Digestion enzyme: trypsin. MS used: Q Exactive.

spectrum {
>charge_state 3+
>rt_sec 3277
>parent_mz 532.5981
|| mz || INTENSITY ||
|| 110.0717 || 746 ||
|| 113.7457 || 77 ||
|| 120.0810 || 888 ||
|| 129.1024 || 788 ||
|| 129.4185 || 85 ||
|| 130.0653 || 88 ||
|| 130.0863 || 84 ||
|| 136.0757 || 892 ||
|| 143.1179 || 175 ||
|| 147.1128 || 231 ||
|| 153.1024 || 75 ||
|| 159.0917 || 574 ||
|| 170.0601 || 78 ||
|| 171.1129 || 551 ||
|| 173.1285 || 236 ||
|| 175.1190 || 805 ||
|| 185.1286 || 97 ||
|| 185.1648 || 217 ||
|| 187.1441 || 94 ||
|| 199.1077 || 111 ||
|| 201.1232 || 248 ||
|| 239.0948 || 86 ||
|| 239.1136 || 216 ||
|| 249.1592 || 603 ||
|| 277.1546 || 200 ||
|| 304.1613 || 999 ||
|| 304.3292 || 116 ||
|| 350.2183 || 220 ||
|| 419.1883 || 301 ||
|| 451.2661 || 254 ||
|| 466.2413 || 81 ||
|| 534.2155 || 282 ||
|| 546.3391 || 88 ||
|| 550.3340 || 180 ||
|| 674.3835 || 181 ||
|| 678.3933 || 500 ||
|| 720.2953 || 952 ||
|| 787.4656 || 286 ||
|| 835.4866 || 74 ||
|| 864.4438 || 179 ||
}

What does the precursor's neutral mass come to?
Neutral mass = 3 × (m/z − 1.00728) = 1594.772 Da.

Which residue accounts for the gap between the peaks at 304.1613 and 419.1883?
A gap of 115.0270 fits aspartate (D), residue mass 115.0269.

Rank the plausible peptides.
VLHTLNPTWDDER [99%]

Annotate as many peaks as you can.
110.0717 = immonium H | 159.0917 = immonium W | 171.1129 = internal-PT-CO | 175.1190 = y1 | 185.1648 = a2 | 199.1077 = internal-PT | 239.1136 = internal-HT | 304.1613 = y2 | 350.2183 = b3 | 419.1883 = y3 | 451.2661 = b4 | 466.2413 = internal-HTLN | 534.2155 = y4 | 546.3391 = b5-H2O | 678.3933 = b6 | 720.2953 = y5

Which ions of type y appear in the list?
y1, y2, y3, y4 and y5.